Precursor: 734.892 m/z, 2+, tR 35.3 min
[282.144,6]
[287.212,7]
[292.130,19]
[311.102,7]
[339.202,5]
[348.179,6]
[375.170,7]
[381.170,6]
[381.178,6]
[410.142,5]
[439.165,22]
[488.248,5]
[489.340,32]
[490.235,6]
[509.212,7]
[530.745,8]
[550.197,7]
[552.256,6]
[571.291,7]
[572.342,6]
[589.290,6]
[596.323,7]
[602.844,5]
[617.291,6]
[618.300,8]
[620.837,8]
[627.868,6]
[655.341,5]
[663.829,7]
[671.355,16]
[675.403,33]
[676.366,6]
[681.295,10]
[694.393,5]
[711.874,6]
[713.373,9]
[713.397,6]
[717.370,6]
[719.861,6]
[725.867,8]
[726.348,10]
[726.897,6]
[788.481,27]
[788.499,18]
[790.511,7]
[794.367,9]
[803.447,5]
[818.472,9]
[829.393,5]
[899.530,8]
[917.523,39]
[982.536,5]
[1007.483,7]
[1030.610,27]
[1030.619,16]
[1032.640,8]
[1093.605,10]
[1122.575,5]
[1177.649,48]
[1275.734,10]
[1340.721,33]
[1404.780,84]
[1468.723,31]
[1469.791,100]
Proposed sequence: GAYM[Oxidation]IEIGEITKK, 99%
Molecular formula: C65H109N15O21S | Share of listed intensity explained: 37% | Bond coverage: 7 of 12 | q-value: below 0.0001 | Observed mass: 1467.769 Da
Peak identities: 1177.649 = y10, 917.523 = y8, 675.403 = y6, 1340.721 = y11, 489.340 = y4, 1030.610 = y9, 788.481 = y7, 439.165 = b4, 292.130 = b3, 681.295 = b6, 794.367 = b7, 899.530 = y8-H2O, 617.291 = b6-CH4SO, 552.256 = b5, 488.248 = b5-CH4SO

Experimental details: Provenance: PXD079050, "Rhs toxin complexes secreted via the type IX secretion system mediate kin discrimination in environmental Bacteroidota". The sample derives from Chryseobacterium nematophagum. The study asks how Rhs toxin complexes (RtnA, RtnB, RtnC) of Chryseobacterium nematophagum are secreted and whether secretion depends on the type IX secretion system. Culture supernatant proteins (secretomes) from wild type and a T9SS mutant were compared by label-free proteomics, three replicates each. The sample: material: culture supernatant (secreted proteins); genotype: wild type; time: overnight culture; extract: TCA precipitation. The peptides come from proteins digested with trypsin. Acquisition instrument: timsTOF HT.